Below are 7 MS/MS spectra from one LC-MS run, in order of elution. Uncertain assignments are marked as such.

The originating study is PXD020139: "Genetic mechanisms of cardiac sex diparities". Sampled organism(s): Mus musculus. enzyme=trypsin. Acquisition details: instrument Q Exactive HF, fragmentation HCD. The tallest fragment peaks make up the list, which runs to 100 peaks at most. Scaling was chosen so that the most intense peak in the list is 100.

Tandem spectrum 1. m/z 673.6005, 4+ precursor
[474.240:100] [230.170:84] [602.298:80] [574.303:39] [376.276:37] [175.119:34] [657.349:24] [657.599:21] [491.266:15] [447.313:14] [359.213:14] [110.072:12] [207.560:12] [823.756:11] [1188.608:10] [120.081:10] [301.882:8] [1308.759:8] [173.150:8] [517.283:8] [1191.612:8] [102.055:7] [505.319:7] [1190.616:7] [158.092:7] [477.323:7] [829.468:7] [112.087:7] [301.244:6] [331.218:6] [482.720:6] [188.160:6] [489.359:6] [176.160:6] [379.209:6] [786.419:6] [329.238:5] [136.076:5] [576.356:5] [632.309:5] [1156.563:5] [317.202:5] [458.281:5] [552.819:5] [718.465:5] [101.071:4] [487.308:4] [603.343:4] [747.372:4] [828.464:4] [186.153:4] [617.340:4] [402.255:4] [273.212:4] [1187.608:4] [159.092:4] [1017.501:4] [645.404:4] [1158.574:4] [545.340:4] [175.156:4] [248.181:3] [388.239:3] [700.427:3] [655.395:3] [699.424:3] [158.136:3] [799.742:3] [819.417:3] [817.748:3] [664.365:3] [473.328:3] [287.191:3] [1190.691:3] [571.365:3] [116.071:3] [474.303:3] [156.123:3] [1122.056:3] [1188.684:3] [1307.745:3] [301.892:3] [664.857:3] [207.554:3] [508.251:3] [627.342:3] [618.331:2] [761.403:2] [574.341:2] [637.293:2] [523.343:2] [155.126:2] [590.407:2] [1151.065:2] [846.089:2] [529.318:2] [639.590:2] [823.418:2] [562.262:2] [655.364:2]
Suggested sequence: (+229.16)-SAETEK(+229.16)EMANM(+15.99)K(+229.16)EEFGR selected as M+1 [toss-up, 45%]; alternatively (+229.16)-SAETEK(+229.16)EM(+15.99)ANMK(+229.16)EEFGR selected as M+1 [toss-up, 45%]
The fragments leave the site open.
Protein match: Myosin-6 (Myh6, Q02566) | Taxon: Mus musculus | Measured neutral mass: 2690.373 Da (M+1 peak)
Interpreted peaks for the leading candidate: 102.055 [E immonium], 112.087 [R-NH3 immonium], 120.081 [F immonium], 158.092 [y1-NH3], 175.119 [y1], 230.170 [whole tag], 317.202 [b1], 379.209 [y3], 388.239 [b2], 508.251 [y4], 517.283 [b3], 552.819 [b6^2+], 617.340 [b7^2+], 618.331 [b4], 637.293 [y5], 657.349 [precursor-CH4SO^4+], 657.599 [precursor-CH4SO^4+ 13C], 747.372 [b5]

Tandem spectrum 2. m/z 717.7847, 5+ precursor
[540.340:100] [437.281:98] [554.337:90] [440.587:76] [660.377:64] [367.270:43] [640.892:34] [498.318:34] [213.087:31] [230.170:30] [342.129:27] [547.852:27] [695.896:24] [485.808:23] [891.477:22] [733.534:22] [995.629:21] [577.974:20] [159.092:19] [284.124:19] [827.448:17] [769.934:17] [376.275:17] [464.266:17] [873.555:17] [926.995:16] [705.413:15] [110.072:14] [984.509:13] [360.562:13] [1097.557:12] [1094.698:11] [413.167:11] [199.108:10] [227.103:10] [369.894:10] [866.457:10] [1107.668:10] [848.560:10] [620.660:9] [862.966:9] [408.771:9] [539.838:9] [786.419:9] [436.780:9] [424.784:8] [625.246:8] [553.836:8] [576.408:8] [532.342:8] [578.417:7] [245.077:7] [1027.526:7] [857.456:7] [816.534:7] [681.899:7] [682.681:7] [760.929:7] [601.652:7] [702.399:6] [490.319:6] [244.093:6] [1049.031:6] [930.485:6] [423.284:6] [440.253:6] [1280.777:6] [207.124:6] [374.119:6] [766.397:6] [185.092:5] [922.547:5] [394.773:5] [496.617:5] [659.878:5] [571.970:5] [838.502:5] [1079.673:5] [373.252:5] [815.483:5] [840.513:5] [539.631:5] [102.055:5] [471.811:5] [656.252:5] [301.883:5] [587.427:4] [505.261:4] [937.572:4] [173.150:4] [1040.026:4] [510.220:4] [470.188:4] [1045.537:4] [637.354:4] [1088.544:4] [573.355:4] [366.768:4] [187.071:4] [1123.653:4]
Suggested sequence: (+229.16)-K(+229.16)ASAGPHPDAPEDAGADEEWVFDK(+229.16)K(+229.16) selected as M+1 [near certain, 99%]
Modifications: a TMT 6/10/11-plex tag on the N-terminus, a TMT 6/10/11-plex tag on K1, a TMT 6/10/11-plex tag on K24 and a TMT 6/10/11-plex tag on K25 | Bonds covered: 22 of 24 | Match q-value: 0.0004 | Protein match: Myosin-binding protein C, cardiac-type (Mybpc3, O70468) | Taxon: Mus musculus | Measured neutral mass: 3583.887 Da (M+1 peak)
Interpreted peaks: 102.055 [E immonium], 110.072 [H immonium], 159.092 [W immonium], 185.092 [internal-PD-CO], 187.071 [internal-DA], 199.108 [internal-PE-CO], 213.087 [internal-PD], 227.103 [internal-PE], 230.170 [whole tag], 244.093 [internal-DAG], 245.077 [internal-ED], 284.124 [internal-PDA], 342.129 [internal-PED], 367.270 [y2^2+], 369.894 [b7^3+], 373.252 [b3^2+], 374.119 [internal-DEE], 376.275 [y1], 408.771 [b4^2+], 413.167 [internal-DAPE], 424.784 [y3^2+], 437.281 [b5^2+], 440.587 [b9^3+], 464.266 [b10^3+], 470.188 [internal-PEDAG], 485.808 [b6^2+], 496.617 [b11^3+], 498.318 [y4^2+], 510.220 [internal-PDAPE], 539.631 [b12^3+], 547.852 [y5^2+], 554.337 [b7^2+], 577.974 [b13^3+], 587.427 [b1], 601.652 [b14^3+], 620.660 [b15^3+], 625.246 [internal-PDAPED], 640.892 [y6^2+], 660.377 [b9^2+], 682.681 [b17^3+], 695.896 [b10^2+], 705.413 [y7^2+], 733.534 [y2], 760.929 [y8-H2O^2+], 769.934 [y8^2+], 816.534 [b4], 827.448 [y9^2+], 848.560 [y3], 857.456 [b13-H2O^2+], 862.966 [y10^2+], 866.457 [b13^2+], 873.555 [b5], 891.477 [y11^2+], 926.995 [y12^2+], 930.485 [b15^2+], 984.509 [y13^2+], 995.629 [y4], 1040.026 [y14-H2O^2+], 1049.031 [y14^2+], 1079.673 [a7], 1088.544 [y15-H2O^2+], 1094.698 [y5], 1097.557 [y15^2+], 1107.668 [b7], 1280.777 [y6]

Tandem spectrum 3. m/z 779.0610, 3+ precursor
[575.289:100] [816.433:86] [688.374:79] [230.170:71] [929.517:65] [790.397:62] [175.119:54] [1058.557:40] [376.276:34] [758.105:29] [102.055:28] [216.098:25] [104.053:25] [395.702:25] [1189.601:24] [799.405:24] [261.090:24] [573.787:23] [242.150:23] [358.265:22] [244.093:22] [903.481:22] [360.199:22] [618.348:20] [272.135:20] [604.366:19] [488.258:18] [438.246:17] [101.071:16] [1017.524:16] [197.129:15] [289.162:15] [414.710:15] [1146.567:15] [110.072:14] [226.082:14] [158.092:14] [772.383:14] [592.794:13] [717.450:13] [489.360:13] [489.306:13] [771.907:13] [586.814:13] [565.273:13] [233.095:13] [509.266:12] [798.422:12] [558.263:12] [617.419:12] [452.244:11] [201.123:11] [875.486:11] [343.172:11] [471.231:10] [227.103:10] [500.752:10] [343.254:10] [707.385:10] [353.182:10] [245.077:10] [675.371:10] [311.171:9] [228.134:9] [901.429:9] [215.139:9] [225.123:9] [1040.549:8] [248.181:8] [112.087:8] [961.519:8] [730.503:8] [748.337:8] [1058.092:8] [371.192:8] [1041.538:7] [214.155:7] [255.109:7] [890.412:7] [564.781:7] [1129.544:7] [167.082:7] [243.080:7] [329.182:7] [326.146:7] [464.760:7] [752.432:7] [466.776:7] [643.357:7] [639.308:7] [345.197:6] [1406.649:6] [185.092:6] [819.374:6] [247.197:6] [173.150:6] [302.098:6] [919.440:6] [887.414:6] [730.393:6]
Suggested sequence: K(+229.16)MEGDLNEMEIQLSQANR [very likely, 85%]; alternatively (+229.16)-KMEGDLNEMEIQLSQANR [long shot, 15%]
The fragments leave the site open.
Modifications: a TMT 6/10/11-plex tag on K1 | Bonds covered: 16 of 17 | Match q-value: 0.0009 | Measured neutral mass: 2334.161 Da
Interpreted peaks for the leading candidate: 101.071 [Q immonium], 102.055 [E immonium], 104.053 [M immonium], 112.087 [R-NH3 immonium], 158.092 [y1-NH3], 175.119 [y1], 201.123 [internal-LS], 214.155 [internal-IQ-CO], 216.098 [internal-SQ], 226.082 [internal-NE-H2O], 228.134 [internal-LN], 230.170 [whole tag], 233.095 [internal-ME-CO], 242.150 [internal-IQ], 243.080 [internal-ME-H2O], 244.093 [internal-NE], 261.090 [internal-ME], 272.135 [y2-NH3], 289.162 [y2], 302.098 [internal-EGD], 329.182 [b4-H2O^2+], 343.172 [y3-NH3], 353.182 [internal-EIQ-H2O], 360.199 [y3], 371.192 [internal-EIQ], 395.702 [b5^2+], 452.244 [b6^2+], 471.231 [y4-NH3], 488.258 [y4], 489.306 [b2], 500.752 [b7-NH3^2+], 509.266 [b7^2+], 558.263 [y5-NH3], 564.781 [b8-H2O^2+], 565.273 [b8-NH3^2+], 573.787 [b8^2+], 575.289 [y5], 618.348 [b3], 639.308 [b9^2+], 675.371 [b4], 688.374 [y6], 772.383 [b5-H2O], 790.397 [b5], 798.422 [y7-H2O], 799.405 [y7-NH3], 816.433 [y7], 875.486 [a6], 903.481 [b6], 929.517 [y8], 1017.524 [b7], 1040.549 [y9-H2O], 1041.538 [y9-NH3], 1058.557 [y9], 1129.544 [b8-NH3], 1146.567 [b8], 1189.601 [y10], 1406.649 [b10]

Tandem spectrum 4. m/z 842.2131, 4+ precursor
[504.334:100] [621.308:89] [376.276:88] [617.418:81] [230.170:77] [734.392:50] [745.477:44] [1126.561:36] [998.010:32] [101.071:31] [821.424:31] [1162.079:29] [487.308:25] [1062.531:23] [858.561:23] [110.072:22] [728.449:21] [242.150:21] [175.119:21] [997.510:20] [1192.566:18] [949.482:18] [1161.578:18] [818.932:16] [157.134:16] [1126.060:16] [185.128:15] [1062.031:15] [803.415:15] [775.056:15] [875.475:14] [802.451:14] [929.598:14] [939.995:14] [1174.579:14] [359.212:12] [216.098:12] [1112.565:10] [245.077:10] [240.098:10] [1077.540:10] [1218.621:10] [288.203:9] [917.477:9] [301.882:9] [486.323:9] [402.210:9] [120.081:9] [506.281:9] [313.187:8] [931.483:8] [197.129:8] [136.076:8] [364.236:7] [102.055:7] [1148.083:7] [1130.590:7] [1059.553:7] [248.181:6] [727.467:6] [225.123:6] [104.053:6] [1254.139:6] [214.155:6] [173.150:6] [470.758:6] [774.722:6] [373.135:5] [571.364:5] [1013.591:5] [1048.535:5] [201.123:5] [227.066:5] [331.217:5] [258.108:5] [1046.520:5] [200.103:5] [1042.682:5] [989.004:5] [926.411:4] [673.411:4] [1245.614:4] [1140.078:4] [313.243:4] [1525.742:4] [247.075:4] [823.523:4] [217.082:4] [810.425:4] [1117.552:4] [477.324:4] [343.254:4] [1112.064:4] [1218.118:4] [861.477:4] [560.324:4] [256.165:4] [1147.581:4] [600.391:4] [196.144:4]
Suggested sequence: (+229.16)-EFDISQQN(+0.98)SK(+229.16)IEDEQALALQLQK(+229.16) selected as M+2 [very likely, 90%]
Modifications: a TMT 6/10/11-plex tag on the N-terminus, deamidation on N8, a TMT 6/10/11-plex tag on K10 and a TMT 6/10/11-plex tag on K23 | Bonds covered: 21 of 22 | Protein match: Myosin-6 (Myh6, Q02566) | Taxon: Mus musculus | Measured neutral mass: 3364.823 Da (M+2 peak)
Interpreted peaks: 101.071 [Q immonium], 102.055 [E immonium], 120.081 [F immonium], 157.134 [internal-AL-CO], 185.128 [internal-AL], 200.103 [internal-QA], 201.123 [internal-IS], 214.155 [internal-LQ-CO], 216.098 [internal-SQ], 217.082 [internal-ED-CO], 227.066 [internal-ED-H2O], 230.170 [whole tag], 240.098 [internal-EQ-H2O], 242.150 [internal-LQ], 245.077 [internal-ED], 256.165 [internal-ALA], 258.108 [internal-EQ], 313.187 [internal-QAL], 331.217 [a1], 359.212 [b1], 373.135 [internal-DEQ], 376.276 [y1], 486.323 [y2-H2O], 487.308 [y2-NH3], 504.334 [y2], 506.281 [b2], 560.324 [internal-N(+0.98)SK(+229.16)], 600.391 [y3-NH3], 617.418 [y3], 621.308 [b3], 673.411 [internal-N(+0.98)SK(+229.16)I], 727.467 [y4-H2O], 728.449 [y4-NH3], 734.392 [b4], 745.477 [y4], 803.415 [b5-H2O], 810.425 [b10-NH3^2+], 818.932 [b10^2+], 821.424 [b5], 858.561 [y5], 875.475 [b11^2+], 929.598 [y6], 939.995 [b12^2+], 949.482 [b6], 989.004 [b13-NH3^2+], 997.510 [b13^2+], 998.010 [b13^2+ 13C], 1042.682 [y7], 1062.031 [b14^2+], 1062.531 [b14^2+ 13C], 1077.540 [b7], 1117.552 [b15-NH3^2+], 1126.060 [b15^2+], 1126.561 [b15^2+ 13C], 1161.578 [b16^2+], 1162.079 [b16^2+ 13C], 1192.566 [b8], 1218.118 [b17^2+], 1218.621 [b17^2+ 13C]

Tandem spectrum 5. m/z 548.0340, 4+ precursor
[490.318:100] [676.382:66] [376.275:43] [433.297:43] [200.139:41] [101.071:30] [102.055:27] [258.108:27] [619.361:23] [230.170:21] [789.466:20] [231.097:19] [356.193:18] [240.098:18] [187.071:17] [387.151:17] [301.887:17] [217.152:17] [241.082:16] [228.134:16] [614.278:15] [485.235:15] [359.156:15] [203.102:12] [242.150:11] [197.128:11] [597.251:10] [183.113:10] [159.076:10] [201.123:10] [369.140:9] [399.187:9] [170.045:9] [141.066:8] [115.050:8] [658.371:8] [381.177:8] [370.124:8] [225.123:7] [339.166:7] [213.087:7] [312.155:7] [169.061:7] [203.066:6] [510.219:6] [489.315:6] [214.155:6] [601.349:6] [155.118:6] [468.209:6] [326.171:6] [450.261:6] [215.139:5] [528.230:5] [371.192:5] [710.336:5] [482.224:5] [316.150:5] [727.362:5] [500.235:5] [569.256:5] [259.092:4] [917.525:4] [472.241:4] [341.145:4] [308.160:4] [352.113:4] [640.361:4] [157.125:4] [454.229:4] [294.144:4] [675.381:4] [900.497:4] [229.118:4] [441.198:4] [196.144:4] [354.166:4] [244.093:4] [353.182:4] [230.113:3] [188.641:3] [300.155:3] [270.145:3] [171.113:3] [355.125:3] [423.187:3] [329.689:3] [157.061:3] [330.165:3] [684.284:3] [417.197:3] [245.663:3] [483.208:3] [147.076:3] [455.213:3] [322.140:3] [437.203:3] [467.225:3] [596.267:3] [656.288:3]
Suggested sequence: NLQEEISDLTEQLGEGGK(+229.16) [near certain, 99%]
Modifications: a TMT 6/10/11-plex tag on K18 | Bonds covered: 12 of 17 | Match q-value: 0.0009 | Protein match: Myosin-6 (Myh6, Q02566) | Taxon: Mus musculus | Measured neutral mass: 2188.107 Da
Interpreted peaks: 101.071 [Q immonium], 102.055 [E immonium], 115.050 [internal-GG], 159.076 [internal-GE-CO], 169.061 [internal-GE-H2O], 171.113 [internal-LG], 183.113 [internal-IS-H2O], 187.071 [internal-GE], 188.641 [y1^2+], 197.128 [internal-LT-H2O], 200.139 [a2], 201.123 [internal-IS], 203.066 [internal-SD], 203.102 [internal-TE-CO], 213.087 [internal-TE-H2O], 214.155 [internal-LQ-CO], 215.139 [internal-LT], 217.152 [y2^2+], 228.134 [b2], 229.118 [internal-DL], 230.113 [internal-QE-CO], 230.170 [whole tag], 231.097 [internal-TE], 240.098 [internal-QE-H2O], 241.082 [internal-EE-H2O], 242.150 [internal-LQ], 244.093 [internal-GEG], 245.663 [y3^2+], 258.108 [internal-QE], 259.092 [internal-EE], 300.155 [internal-LGE], 312.155 [internal-EIS-H2O], 316.150 [internal-ISD], 329.689 [y5-H2O^2+], 330.165 [internal-EIS], 339.166 [b3-NH3], 341.145 [internal-TEQ-H2O], 353.182 [internal-LQE-H2O], 356.193 [b3], 359.156 [internal-TEQ], 369.140 [internal-QEE-H2O], 371.192 [internal-LQE], 376.275 [y1], 387.151 [internal-QEE], 417.197 [internal-SDLT], 433.297 [y2], 450.261 [y7-H2O^2+], 467.225 [b4-H2O], 468.209 [b4-NH3], 472.241 [internal-LTEQ], 485.235 [b4], 490.318 [y3], 500.235 [internal-LQEE], 596.267 [b5-H2O], 597.251 [b5-NH3], 601.349 [y4-H2O], 614.278 [b5], 619.361 [y4], 658.371 [y5-H2O], 676.382 [y5], 710.336 [b6-NH3], 727.362 [b6], 789.466 [y6], 900.497 [y7-NH3], 917.525 [y7]

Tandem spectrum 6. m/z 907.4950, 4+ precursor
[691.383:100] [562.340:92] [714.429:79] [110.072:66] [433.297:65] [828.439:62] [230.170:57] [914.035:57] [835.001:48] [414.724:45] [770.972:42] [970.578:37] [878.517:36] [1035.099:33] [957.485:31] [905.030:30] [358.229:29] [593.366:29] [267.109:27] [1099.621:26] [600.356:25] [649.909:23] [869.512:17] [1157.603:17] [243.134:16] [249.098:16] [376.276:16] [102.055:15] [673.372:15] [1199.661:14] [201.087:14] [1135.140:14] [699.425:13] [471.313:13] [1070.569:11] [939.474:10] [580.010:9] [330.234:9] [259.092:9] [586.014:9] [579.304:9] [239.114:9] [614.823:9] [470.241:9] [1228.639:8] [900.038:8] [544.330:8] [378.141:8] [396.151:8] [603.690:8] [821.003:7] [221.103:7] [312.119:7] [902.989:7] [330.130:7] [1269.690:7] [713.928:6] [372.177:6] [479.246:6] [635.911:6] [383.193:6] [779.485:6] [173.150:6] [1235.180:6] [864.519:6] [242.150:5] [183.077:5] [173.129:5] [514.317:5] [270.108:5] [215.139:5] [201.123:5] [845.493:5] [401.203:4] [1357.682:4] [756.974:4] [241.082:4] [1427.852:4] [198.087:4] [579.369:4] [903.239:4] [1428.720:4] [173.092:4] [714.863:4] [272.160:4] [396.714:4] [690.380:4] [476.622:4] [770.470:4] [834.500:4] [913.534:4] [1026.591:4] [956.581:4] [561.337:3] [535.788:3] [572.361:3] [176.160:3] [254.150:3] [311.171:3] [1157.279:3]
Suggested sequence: (+229.16)-QLEVEK(+229.16)LELQSALEEAEASLEHEEGK(+229.16) selected as M+1 [near certain, 99%]
Modifications: a TMT 6/10/11-plex tag on the N-terminus, a TMT 6/10/11-plex tag on K6 and a TMT 6/10/11-plex tag on K26 | Bonds covered: 24 of 25 | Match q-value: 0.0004 | Protein match: Myosin-6 (Myh6, Q02566) | Taxon: Mus musculus | Measured neutral mass: 3625.951 Da (M+1 peak)
Interpreted peaks: 102.055 [E immonium], 110.072 [H immonium], 173.092 [internal-EA-CO], 173.129 [internal-SL-CO], 183.077 [internal-EA-H2O], 201.087 [internal-EA], 201.123 [internal-SL], 215.139 [internal-LE-CO], 230.170 [whole tag], 239.114 [internal-EH-CO], 241.082 [internal-EE-H2O], 242.150 [internal-LQ], 243.134 [internal-LE], 249.098 [internal-EH-H2O], 254.150 [internal-SAL-H2O], 259.092 [internal-EE], 267.109 [internal-EH], 272.160 [internal-SAL], 312.119 [internal-EEA-H2O], 330.130 [internal-EEA], 330.234 [a1], 358.229 [b1], 372.177 [internal-LEE], 376.276 [y1], 378.141 [internal-EHE-H2O], 396.151 [internal-EHE], 401.203 [internal-SALE], 414.724 [y5^2+], 433.297 [y2], 470.241 [y6-H2O^2+], 471.313 [b2], 479.246 [y6^2+], 535.788 [y7^2+], 544.330 [y3-H2O], 562.340 [y3], 572.361 [a3], 579.304 [y8^2+], 593.366 [b6^2+], 600.356 [b3], 614.823 [y9^2+], 649.909 [b7^2+], 673.372 [y4-H2O], 691.383 [y4], 699.425 [b4], 714.429 [b8^2+], 714.863 [y11^2+], 770.972 [b9^2+], 828.439 [y5], 835.001 [b10^2+], 869.512 [b11-H2O^2+], 878.517 [b11^2+], 902.989 [precursor-NH3^4+], 903.239 [precursor-NH3^4+ 13C], 905.030 [b12-H2O^2+], 914.035 [b12^2+], 939.474 [y6-H2O], 957.485 [y6], 970.578 [b13^2+], 1026.591 [b14-NH3^2+], 1035.099 [b14^2+], 1070.569 [y7], 1099.621 [b15^2+], 1135.140 [b16^2+], 1157.603 [y8], 1199.661 [b17^2+], 1228.639 [y9], 1235.180 [b18^2+], 1269.690 [b19-H2O^2+], 1357.682 [y10], 1427.852 [b8], 1428.720 [y11]

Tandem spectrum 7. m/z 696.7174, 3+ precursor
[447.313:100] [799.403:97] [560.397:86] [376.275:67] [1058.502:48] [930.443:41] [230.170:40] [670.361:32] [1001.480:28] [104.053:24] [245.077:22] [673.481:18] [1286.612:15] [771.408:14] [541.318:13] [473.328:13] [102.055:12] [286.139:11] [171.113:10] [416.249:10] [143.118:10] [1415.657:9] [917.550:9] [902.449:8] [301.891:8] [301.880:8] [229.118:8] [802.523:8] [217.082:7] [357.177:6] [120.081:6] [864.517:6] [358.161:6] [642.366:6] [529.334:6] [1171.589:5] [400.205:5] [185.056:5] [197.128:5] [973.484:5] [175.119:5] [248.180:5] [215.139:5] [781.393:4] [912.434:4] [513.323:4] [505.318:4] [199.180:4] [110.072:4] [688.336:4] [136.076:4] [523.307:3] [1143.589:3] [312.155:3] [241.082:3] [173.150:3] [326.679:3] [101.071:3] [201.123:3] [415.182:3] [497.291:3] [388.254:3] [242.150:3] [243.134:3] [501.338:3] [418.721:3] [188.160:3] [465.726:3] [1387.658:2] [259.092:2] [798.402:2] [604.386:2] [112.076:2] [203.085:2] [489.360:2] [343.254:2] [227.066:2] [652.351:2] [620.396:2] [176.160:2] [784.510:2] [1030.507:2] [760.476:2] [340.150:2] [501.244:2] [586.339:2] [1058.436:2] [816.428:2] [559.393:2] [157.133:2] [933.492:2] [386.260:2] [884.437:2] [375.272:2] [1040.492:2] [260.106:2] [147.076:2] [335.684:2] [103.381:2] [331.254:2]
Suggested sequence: (+229.16)-N(-17.03)LTEEMAGLDEIIAK(+229.16) [likely, 70%]; alternatively something unlisted [long shot, 30%]
Measured neutral mass: 2087.130 Da
Interpreted peaks: 102.055 [E immonium], 104.053 [M immonium], 143.118 [internal-GL-CO], 171.113 [internal-GL], 197.128 [internal-LT-H2O], 201.123 [internal-LD-CO], 203.085 [internal-MA], 215.139 [internal-LT], 217.082 [internal-DE-CO], 227.066 [internal-DE-H2O], 229.118 [internal-LD], 230.170 [whole tag], 241.082 [internal-EE-H2O], 242.150 [internal-AGL], 243.134 [internal-EI], 245.077 [internal-DE], 259.092 [internal-EE], 260.106 [internal-MAG], 286.139 [internal-GLD], 340.150 [internal-LDE-H2O], 357.177 [internal-AGLD], 358.161 [internal-LDE], 376.275 [y1], 415.182 [internal-GLDE], 447.313 [y2], 513.323 [a3], 523.307 [b3-H2O], 541.318 [b3], 560.397 [y3], 642.366 [a4], 652.351 [b4-H2O], 670.361 [b4], 673.481 [y4], 771.408 [a5], 781.393 [b5-H2O], 784.510 [y5-H2O], 799.403 [b5], 802.523 [y5], 816.428 [y13-NH3^2+], 902.449 [a6], 912.434 [b6-H2O], 917.550 [y6], 930.443 [b6], 973.484 [a7], 1001.480 [b7], 1030.507 [a8], 1040.492 [b8-H2O], 1058.502 [b8], 1143.589 [a9], 1171.589 [b9], 1286.612 [b10], 1387.658 [a11], 1415.657 [b11]